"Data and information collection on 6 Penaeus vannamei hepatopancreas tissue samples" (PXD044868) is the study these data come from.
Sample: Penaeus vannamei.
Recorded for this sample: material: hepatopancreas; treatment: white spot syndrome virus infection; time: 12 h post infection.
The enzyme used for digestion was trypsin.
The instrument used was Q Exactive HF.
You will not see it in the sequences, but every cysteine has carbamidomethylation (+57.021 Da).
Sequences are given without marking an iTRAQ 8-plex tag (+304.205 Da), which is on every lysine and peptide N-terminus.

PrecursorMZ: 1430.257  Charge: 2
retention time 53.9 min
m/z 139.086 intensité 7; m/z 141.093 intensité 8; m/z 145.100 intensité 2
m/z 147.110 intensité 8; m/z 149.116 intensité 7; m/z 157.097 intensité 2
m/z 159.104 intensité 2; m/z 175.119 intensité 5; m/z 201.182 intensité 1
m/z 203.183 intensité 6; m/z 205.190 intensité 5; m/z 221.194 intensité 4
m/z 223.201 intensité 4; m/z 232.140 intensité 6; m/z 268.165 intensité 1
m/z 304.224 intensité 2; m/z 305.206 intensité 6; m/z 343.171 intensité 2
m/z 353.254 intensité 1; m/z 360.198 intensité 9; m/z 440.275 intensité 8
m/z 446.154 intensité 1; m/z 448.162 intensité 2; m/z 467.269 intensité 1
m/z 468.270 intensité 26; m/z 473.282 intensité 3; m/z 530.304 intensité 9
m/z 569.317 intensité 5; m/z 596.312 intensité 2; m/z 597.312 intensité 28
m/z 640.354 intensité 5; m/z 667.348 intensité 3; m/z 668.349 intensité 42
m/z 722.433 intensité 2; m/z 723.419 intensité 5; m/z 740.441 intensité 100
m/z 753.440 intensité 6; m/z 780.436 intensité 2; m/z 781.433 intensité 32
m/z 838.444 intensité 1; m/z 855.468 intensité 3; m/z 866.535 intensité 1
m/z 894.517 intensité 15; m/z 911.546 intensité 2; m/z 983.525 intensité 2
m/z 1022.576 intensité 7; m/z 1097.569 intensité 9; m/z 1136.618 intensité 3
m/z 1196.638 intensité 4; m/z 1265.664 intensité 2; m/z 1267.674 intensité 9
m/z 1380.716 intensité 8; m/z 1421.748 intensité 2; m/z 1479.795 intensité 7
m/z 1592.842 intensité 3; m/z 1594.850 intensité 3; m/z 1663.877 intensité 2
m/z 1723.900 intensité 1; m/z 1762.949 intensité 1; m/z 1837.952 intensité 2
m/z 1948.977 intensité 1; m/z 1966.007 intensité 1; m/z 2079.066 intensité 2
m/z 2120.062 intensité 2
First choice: YEAILQNEDVIAVNQDPLGIQGR, 99%
Elemental formula: C118[13C]7H203N34[15N]O41
Cleavages seen: 19 of 22
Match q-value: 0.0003
Protein match: Alpha-galactosidase (C7M84_008819, A0A3R7M4M2)
Observed mass: 2858.499 Da
Stretches of unproven order: D9-I11, P17-L18
Ion assignments:
- y(1), 175.12
- y(2), 232.14
- internal PLG, 268.17
- y(3)-NH3, 343.17
- y(3), 360.20
- a(1), 440.28
- b(1), 468.27
- y(4), 473.28
- y(5), 530.30
- a(2), 569.32
- b(2), 597.31
- a(3), 640.35
- b(3), 668.35
- y(7)-NH3, 723.42
- y(7), 740.44
- a(4), 753.44
- b(4), 781.43
- y(8)-NH3, 838.44
- y(8), 855.47
- b(5), 894.52
- y(9), 983.53
- b(6), 1022.58
- y(10), 1097.57
- b(7), 1136.62
- y(11), 1196.64
- b(8), 1265.66
- y(12), 1267.67
- parent-NH3(2+), 1421.75
- b(11), 1592.84
- y(15), 1594.85
- b(12), 1663.88
- y(16), 1723.90
- b(13), 1762.95
- y(17), 1837.95
- y(18)-NH3, 1948.98
- y(18), 1966.01
- y(19), 2079.07
- b(16), 2120.06